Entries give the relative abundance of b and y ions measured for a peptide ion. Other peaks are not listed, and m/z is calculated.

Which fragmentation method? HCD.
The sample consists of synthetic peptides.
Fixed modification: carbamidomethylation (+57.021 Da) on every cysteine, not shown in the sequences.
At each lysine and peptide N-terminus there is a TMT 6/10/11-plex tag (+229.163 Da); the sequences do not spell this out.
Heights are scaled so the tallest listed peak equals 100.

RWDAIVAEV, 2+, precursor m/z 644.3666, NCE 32
118.086 = 5.0 <y1>
247.129 = 6.0 <y2>
318.166 = 5.0 <y3>
379.711 = 15.0 <b4(2+)>
386.271 = 3.0 <b1>
417.234 = 1.0 <y4>
436.253 = 38.0 <b5(2+)>
485.787 = 65.0 <b6(2+)>
521.306 = 66.0 <b7(2+)>
585.827 = 100.0 <b8(2+)>
601.356 = 1.0 <y6>
687.378 = 10.0 <b3>
758.415 = 7.0 <b4>
871.499 = 18.0 <b5>
970.567 = 17.0 <b6>
1041.604 = 13.0 <b7>
1170.647 = 5.0 <b8>

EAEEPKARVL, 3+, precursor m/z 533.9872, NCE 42
132.102 = 10.0 <y1>
231.170 = 16.0 <y2>
359.213 = 45.0 <b1>
387.271 = 10.0 <y3>
430.250 = 45.0 <b2>
456.813 = 98.0 <y6(2+)>
458.309 = 12.0 <y4>
521.335 = 22.0 <y7(2+)>
559.292 = 100.0 <b3>
571.827 = 69.0 <b6(2+)>
585.856 = 10.0 <y8(2+)>
607.345 = 32.0 <b7(2+)>
621.374 = 40.0 <y9(2+)>
688.335 = 77.0 <b4>
912.619 = 12.0 <y6>
1213.683 = 4.0 <b7>
1241.741 = 4.0 <y9>

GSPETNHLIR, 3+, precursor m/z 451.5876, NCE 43
175.119 = 67.0 <y1>
269.677 = 13.0 <y4(2+)>
287.192 = 14.0 <b1>
288.203 = 24.0 <y2>
374.224 = 100.0 <b2>
401.287 = 37.0 <y3>
471.276 = 2.0 <b3>
476.738 = 1.0 <b7(2+)>
538.346 = 15.0 <y4>
589.822 = 2.0 <b9(2+)>
600.319 = 24.0 <b4>
652.389 = 7.0 <y5>
701.367 = 5.0 <b5>
753.437 = 5.0 <y6>
815.410 = 7.0 <b6>
882.479 = 2.0 <y7>

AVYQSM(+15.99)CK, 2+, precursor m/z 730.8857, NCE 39
301.207 = 100.0 <b1>
376.276 = 36.0 <y1>
400.276 = 91.0 <b2>
536.306 = 27.0 <y2>
563.339 = 45.0 <b3>
683.342 = 2.0 <y3>
691.398 = 38.0 <b4>
770.374 = 7.0 <y4>
778.430 = 21.0 <b5>
898.432 = 4.0 <y5>
925.465 = 2.0 <b6>
1061.496 = 4.0 <y6>
1160.564 = 3.0 <y7>

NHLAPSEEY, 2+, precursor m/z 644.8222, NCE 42
182.081 = 11.0 <y1>
333.200 = 7.0 <b4(2+)>
344.213 = 35.0 <b1>
481.272 = 100.0 <b2>
594.356 = 35.0 <b3>
665.393 = 19.0 <b4>

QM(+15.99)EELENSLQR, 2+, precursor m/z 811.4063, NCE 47
175.119 = 100.0 <y1>
303.178 = 17.0 <y2>
358.229 = 73.0 <b1>
416.262 = 16.0 <y3>
503.294 = 11.0 <y4>
505.264 = 6.0 <b2>
617.337 = 34.0 <y5>
634.307 = 6.0 <b3>
746.379 = 7.0 <y6>
763.349 = 12.0 <b4>
859.463 = 16.0 <y7>
876.433 = 3.0 <b5>
988.506 = 13.0 <y8>
1005.476 = 3.0 <b6>
1117.548 = 6.0 <y9>

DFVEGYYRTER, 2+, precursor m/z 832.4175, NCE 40
175.119 = 71.0 <y1>
304.162 = 8.0 <y2>
345.197 = 100.0 <b1>
405.209 = 15.0 <y3>
472.733 = 9.0 <y7(2+)>
492.266 = 52.0 <b2>
591.334 = 34.0 <b3>
630.317 = 10.0 <b8(2+)>
660.323 = 21.0 <y10(2+)>
720.377 = 29.0 <b4>
745.362 = 9.0 <b10(2+)>
777.398 = 36.0 <b5>
940.461 = 23.0 <b6>
944.458 = 4.0 <y7>
1073.501 = 4.0 <y8>
1103.525 = 8.0 <b7>
1259.626 = 9.0 <b8>
1489.716 = 9.0 <b10>

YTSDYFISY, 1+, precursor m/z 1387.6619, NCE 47
182.081 = 3.0 <y1>
269.113 = 2.0 <y2>
393.234 = 55.0 <b1>
494.281 = 20.0 <b2>
581.313 = 15.0 <b3>
696.340 = 100.0 <b4>
859.404 = 2.0 <b5>

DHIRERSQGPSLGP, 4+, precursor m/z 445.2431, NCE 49
116.071 = 100.0 <y1>
173.092 = 43.0 <y2>
241.632 = 4.0 <b2(2+)>
251.152 = 3.0 <b4(3+)>
345.197 = 40.0 <b1>
346.200 = 8.0 <b6(3+)>
375.211 = 2.0 <b7(3+)>
376.224 = 4.0 <b4(2+)>
417.897 = 2.0 <b8(3+)>
436.904 = 2.0 <b9(3+)>
469.255 = 4.0 <b10(3+)>
482.256 = 16.0 <b2>
562.312 = 11.0 <b7(2+)>
595.340 = 4.0 <b3>
626.341 = 1.0 <b8(2+)>
655.341 = 1.0 <y7>
703.379 = 1.0 <b10(2+)>

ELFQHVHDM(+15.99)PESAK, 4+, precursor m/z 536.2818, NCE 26
224.160 = 3.0 <y2(2+)>
267.676 = 3.0 <y3(2+)>
374.208 = 1.0 <b7(3+)>
376.276 = 30.0 <y1>
380.724 = 24.0 <y5(2+)>
412.551 = 15.0 <b8(3+)>
442.745 = 6.0 <b5(2+)>
447.313 = 32.0 <y2>
454.241 = 1.0 <y6(2+)>
461.562 = 46.0 <b9(3+)>
472.297 = 6.0 <b2>
492.279 = 4.0 <b6(2+)>
493.913 = 5.0 <b10(3+)>
534.345 = 100.0 <y3>
536.927 = 46.0 <b11(3+)>
560.809 = 6.0 <b7(2+)>
565.938 = 14.0 <b12(3+)>
580.284 = 2.0 <y8(2+)>
618.322 = 34.0 <b8(2+)>
629.819 = 2.0 <y9(2+)>
663.387 = 7.0 <y4>
691.840 = 84.0 <b9(2+)>
698.348 = 4.0 <y10(2+)>
747.424 = 5.0 <b4>
760.440 = 11.0 <y5>
804.888 = 8.0 <b11(2+)>
848.404 = 2.0 <b12(2+)>
884.483 = 2.0 <b5>
983.551 = 3.0 <b6>

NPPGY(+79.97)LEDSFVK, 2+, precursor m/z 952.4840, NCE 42
344.213 = 100.0 <b1>
376.276 = 60.0 <y1>
441.266 = 14.0 <b2>
475.344 = 22.0 <y2>
595.340 = 4.0 <b4>
622.413 = 10.0 <y3>
709.445 = 26.0 <y4>
732.355 = 4.0 <y10(2+)>
780.881 = 3.0 <y11(2+)>
824.472 = 9.0 <y5>
838.370 = 3.0 <b5>
953.514 = 7.0 <y6>
1066.598 = 4.0 <y7>
1195.523 = 1.0 <b8>
1309.628 = 1.0 <y8>
1366.649 = 2.0 <y9>
1463.702 = 3.0 <y10>
1560.755 = 2.0 <y11>